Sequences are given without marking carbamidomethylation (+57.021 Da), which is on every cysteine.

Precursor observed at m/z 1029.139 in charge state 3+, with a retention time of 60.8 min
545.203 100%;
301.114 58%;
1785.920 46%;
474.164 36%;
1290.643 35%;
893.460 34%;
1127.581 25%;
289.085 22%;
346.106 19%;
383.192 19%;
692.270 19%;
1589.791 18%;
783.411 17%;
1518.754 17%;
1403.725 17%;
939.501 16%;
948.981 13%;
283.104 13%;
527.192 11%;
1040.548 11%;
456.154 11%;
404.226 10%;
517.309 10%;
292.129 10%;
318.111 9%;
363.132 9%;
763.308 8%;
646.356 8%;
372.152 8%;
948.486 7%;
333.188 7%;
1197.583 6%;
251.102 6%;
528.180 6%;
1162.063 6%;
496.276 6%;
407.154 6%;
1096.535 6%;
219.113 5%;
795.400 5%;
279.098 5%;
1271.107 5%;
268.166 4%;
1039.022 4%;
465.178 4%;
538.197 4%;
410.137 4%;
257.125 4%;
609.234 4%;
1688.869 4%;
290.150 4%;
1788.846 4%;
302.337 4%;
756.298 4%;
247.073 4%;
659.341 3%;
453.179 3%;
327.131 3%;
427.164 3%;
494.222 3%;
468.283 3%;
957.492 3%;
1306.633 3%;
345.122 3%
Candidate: [Acetyl]-MDGQAFAMDYQPVADIYSTGVHEIASAR (very high, 99%)
PTMs: acetylation on the N-terminus
Intensity explained: 93%
Bond coverage: 23 of 27
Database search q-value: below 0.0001
Stretches of unproven order: M1-D2, G20-V21, S26-R28
Labelled peaks: 219.113 is int. AF, 247.073 is int. MD, 251.102 is int. YS, 257.125 is int. GQA, 268.166 is int. PVA, 279.098 is int. DY, 289.085 is b2, 290.150 is int. AFA, 292.129 is int. YQ, 301.114 is int. DGQ, 318.111 is a3, 333.188 is y3, 346.106 is b3, 372.152 is int. DGQA, 383.192 is int. PVAD, 404.226 is y4, 407.154 is int. DYQ, 410.137 is int. MDY, 456.154 is b4-H2O, 465.178 is int. FAMD, 474.164 is b4, 496.276 is int. PVADI, 517.309 is y5, 527.192 is b5-H2O, 528.180 is b5-NH3, 538.197 is int. MDYQ, 545.203 is b5, 646.356 is y6, 659.341 is int. PVADIY, 692.270 is b6, 763.308 is b7, 783.411 is y7, 795.400 is y15++, 893.460 is y17++, 939.501 is y9, 948.486 is y18-H2O++, 948.981 is y18-NH3++, 957.492 is y18++, 1039.022 is y19++, 1040.548 is y10, 1096.535 is y20++, 1127.581 is y11, 1162.063 is y21++, 1197.583 is y22++, 1271.107 is y23++, 1290.643 is y12, 1306.633 is y24++, 1403.725 is y13, 1518.754 is y14, 1589.791 is y15, 1688.869 is y16, 1785.920 is y17

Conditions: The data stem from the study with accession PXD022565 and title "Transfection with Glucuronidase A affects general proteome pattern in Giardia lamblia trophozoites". Sample: Giardia duodenalis assemblage B. Sample details: strain: WBC6; material: trophozoites; genotype: wild type (untransfected); medium: modified TYI-S-33. Proteins were subjected to digestion with trypsin. Spectra were recorded on Q Exactive HF using HCD fragmentation.